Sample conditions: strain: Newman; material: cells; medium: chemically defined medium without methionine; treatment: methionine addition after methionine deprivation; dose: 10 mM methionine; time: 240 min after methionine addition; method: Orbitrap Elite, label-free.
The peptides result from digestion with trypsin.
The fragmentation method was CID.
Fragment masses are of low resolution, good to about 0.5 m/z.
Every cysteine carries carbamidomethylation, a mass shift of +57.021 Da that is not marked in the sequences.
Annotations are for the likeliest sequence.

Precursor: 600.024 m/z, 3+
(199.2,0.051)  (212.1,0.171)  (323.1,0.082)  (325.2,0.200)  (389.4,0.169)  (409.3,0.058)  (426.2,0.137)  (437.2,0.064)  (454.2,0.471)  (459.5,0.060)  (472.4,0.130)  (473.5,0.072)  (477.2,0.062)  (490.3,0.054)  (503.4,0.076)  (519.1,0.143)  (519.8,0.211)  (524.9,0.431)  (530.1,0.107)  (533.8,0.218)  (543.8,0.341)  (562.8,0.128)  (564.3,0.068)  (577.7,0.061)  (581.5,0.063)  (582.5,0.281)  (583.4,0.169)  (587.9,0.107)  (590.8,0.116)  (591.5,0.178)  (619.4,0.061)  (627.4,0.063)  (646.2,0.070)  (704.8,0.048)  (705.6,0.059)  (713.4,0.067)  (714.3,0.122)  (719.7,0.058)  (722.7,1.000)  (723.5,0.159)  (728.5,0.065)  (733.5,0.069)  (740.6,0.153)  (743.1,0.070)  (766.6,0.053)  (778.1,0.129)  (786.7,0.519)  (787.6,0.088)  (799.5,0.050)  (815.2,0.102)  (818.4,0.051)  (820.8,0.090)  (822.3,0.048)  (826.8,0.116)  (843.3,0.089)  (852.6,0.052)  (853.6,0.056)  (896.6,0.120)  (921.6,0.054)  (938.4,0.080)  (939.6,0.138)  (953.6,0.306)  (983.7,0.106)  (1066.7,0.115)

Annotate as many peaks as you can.
- 722.7: y12^2
- 786.7: y13^2
- 524.9: y13^3
- 543.8: y9-H2O^2
- 740.6: y6
- 826.8: b14^2
- 530.1: b9^2
- 843.3: y14^2
- 564.3: b5-NH3
- 713.4: y12-H2O^2
- 627.4: y5
- 581.5: b5
- 719.7: b12^2
- 853.6: y7
- 490.3: y4
- 199.2: a2

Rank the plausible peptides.
LIKPELNHLIHELTK, 0.99

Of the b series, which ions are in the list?
b5, b9, b12 and b14.

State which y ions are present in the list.
y4, y5, y6, y7, y12, y13 and y14.

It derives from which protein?
Molybdenum cofactor biosynthesis protein B (moaB, P65406), residues 154 to 168.

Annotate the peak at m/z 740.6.
It is y6 at m/z 740.6: the last 6 residues (IHELTK), charge 1+.